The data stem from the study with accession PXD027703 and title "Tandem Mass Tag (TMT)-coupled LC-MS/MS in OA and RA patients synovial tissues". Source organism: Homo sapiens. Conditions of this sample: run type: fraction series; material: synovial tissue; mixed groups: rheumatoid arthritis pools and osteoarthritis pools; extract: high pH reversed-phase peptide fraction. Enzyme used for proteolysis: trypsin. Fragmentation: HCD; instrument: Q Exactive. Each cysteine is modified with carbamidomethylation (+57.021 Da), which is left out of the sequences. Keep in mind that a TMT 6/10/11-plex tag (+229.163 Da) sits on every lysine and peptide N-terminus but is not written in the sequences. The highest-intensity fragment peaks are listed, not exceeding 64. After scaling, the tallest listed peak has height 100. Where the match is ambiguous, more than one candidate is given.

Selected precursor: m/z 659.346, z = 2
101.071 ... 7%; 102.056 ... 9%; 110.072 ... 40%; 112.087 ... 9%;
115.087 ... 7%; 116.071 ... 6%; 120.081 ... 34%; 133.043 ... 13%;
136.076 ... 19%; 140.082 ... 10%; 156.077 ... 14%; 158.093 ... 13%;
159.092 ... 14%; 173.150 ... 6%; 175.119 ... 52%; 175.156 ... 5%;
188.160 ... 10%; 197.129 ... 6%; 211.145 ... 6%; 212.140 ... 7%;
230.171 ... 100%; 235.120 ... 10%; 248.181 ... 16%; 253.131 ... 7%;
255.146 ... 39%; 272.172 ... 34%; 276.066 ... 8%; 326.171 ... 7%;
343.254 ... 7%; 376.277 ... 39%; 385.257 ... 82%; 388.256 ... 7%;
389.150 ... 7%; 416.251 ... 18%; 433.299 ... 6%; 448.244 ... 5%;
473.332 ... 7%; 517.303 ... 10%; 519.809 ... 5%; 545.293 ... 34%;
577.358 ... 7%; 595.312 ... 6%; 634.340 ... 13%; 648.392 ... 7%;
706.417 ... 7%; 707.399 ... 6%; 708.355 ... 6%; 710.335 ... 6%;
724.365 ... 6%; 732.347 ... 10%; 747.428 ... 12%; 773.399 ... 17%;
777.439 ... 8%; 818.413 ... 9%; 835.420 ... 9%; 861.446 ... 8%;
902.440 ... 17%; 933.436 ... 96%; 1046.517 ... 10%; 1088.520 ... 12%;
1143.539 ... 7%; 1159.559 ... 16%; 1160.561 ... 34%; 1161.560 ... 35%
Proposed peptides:
#1 WELCDIPR	high
Molecular formula: C56[13C]4H93N14[15N]O16S
Backbone bonds with an ion: 6 of 7
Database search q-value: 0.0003
Protein: Plasminogen (PLG, P00747)
Protein positions: 254-261
Protein's organism: Homo sapiens
Order not fixed by the main ion series: L3-C4
Marked peaks:
101.071 ... 7% = none; 102.056 ... 9% = imm. E; 110.072 ... 40% = none; 112.087 ... 9% = imm. R-NH3;
115.087 ... 7% = none; 116.071 ... 6% = none; 120.081 ... 34% = none; 133.043 ... 13% = imm. C(cam);
136.076 ... 19% = none; 140.082 ... 10% = none; 156.077 ... 14% = none; 158.093 ... 13% = y1-NH3;
159.092 ... 14% = imm. W; 173.150 ... 6% = none; 175.119 ... 52% = y1; 175.156 ... 5% = none;
188.160 ... 10% = none; 197.129 ... 6% = none; 211.145 ... 6% = int IP; 212.140 ... 7% = none;
230.171 ... 100% = cleaved tag; 235.120 ... 10% = none; 248.181 ... 16% = none; 253.131 ... 7% = none;
255.146 ... 39% = y2-NH3; 272.172 ... 34% = y2; 276.066 ... 8% = int CD; 326.171 ... 7% = int DIP;
343.254 ... 7% = none; 376.277 ... 39% = none; 385.257 ... 82% = y3; 388.256 ... 7% = a1;
389.150 ... 7% = int LCD; 416.251 ... 18% = b1; 433.299 ... 6% = none; 448.244 ... 5% = none;
473.332 ... 7% = none; 517.303 ... 10% = a2; 519.809 ... 5% = none; 545.293 ... 34% = b2;
577.358 ... 7% = none; 595.312 ... 6% = none; 634.340 ... 13% = none; 648.392 ... 7% = none;
706.417 ... 7% = none; 707.399 ... 6% = none; 708.355 ... 6% = none; 710.335 ... 6% = none;
724.365 ... 6% = none; 732.347 ... 10% = none; 747.428 ... 12% = none; 773.399 ... 17% = y6;
777.439 ... 8% = none; 818.413 ... 9% = b4; 835.420 ... 9% = none; 861.446 ... 8% = none;
902.440 ... 17% = y7; 933.436 ... 96% = b5; 1046.517 ... 10% = b6; 1088.520 ... 12% = none;
1143.539 ... 7% = none; 1159.559 ... 16% = none; 1160.561 ... 34% = none; 1161.560 ... 35% = none